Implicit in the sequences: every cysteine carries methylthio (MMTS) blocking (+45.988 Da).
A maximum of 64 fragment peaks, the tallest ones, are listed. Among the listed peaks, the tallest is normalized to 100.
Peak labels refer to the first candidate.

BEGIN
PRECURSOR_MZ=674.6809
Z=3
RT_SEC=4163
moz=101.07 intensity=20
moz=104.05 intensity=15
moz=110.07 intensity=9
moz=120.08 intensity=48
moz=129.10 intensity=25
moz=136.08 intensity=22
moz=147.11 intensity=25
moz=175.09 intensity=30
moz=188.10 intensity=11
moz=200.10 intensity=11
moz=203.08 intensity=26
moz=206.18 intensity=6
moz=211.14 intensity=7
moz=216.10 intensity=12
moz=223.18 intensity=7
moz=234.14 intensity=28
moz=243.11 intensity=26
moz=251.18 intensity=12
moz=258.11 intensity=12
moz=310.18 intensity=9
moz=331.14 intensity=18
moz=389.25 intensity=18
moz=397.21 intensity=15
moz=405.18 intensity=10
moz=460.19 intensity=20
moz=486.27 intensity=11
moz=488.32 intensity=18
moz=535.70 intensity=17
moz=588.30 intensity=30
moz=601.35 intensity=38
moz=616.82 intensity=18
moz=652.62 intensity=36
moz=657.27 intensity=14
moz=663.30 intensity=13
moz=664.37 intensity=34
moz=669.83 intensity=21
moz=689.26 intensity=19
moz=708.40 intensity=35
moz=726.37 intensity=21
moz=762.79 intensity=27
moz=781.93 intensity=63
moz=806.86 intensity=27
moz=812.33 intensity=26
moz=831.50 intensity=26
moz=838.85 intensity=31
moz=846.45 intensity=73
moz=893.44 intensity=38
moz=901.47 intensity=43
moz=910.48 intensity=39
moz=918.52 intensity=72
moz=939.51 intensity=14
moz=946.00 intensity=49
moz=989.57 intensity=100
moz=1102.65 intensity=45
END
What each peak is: 101.07 imm. Q; 104.05 imm. M; 120.08 imm. F; 129.10 y1-H2O; 147.11 y1; 175.09 a2; 200.10 AQ internal; 203.08 b2; 258.11 QE internal; 331.14 b3; 389.25 y3; 460.19 b4; 486.27 y9-H2O²⁺; 488.32 y4; 664.37 y12-NH3²⁺; 708.40 y13²⁺; 781.93 y14²⁺; 831.50 y7; 846.45 y15²⁺; 901.47 y16-H2O²⁺; 910.48 y16²⁺; 918.52 y8; 946.00 y17²⁺; 989.57 y9; 1102.65 y10
Best match: MAQEFANQLASTEIVNKK
Conf.: high, 99%
Not ruled out: n/a
Formula: C87H144N24O29S
Calculated monoisotopic mass: 2021.0252 Da
Bonds covered: 12 of 17
Measured neutral mass: 2021.021 Da
Residues the ladder does not order: A6-Q8, T12-I14, N16-K17

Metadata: The sample was prepared from Paramecium triaurelia. Sample details: strain: 51; material: whole cells; time: about 1.5 h before onset of autogamy; extract: anti-FLAG immunoprecipitation. The digest was prepared with trypsin. MS used: LTQ Orbitrap Elite.